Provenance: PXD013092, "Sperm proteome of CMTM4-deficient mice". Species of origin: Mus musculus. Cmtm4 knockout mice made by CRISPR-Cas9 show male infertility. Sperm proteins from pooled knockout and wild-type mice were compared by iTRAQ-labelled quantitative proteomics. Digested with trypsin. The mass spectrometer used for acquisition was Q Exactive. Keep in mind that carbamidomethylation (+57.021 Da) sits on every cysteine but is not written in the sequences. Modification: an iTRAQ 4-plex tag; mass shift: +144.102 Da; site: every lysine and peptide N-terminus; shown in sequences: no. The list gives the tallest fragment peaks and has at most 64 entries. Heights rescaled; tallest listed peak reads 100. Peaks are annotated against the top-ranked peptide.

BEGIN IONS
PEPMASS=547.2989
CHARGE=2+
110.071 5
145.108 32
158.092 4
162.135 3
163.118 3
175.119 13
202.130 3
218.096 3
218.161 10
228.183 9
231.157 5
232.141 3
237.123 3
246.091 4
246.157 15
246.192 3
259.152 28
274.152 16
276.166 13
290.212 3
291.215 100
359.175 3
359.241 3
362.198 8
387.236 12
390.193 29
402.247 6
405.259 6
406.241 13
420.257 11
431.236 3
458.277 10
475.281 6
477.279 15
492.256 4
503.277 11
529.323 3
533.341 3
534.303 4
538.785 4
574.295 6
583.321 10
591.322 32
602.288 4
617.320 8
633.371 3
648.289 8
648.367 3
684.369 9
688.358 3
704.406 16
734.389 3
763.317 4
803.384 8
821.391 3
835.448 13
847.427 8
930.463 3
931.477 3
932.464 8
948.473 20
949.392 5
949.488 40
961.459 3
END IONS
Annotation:
291.22 y1 +K
406.24 y2 +D
477.28 y3 +A
591.32 y4 +N
704.41 y5 +I
835.45 y6 +M
259.15 b1 +N
390.19 b2 +M
503.28 b3 +I
617.32 b4 +N
688.36 b5 +A
803.38 b6 +D
574.30 y4-NH3
231.16 a1
362.20 a2
475.28 a3
538.79 parent-NH3 2+
359.18 int. MIN
145.11 intact tag
Candidate: NMINADK (high)
Mods: only the fixed ones | Formula: C40[13C]6H80N12[15N]2O14S | Calculated mass: 1092.5841 Da | Matched intensity: 52% | Cleavages seen: 6 of 6 | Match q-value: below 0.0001 | Protein match: Fibrous sheath-interacting protein 2 (Fsip2, A2ARZ3) | Protein positions: 3589-3595 | Stretches of unproven order: none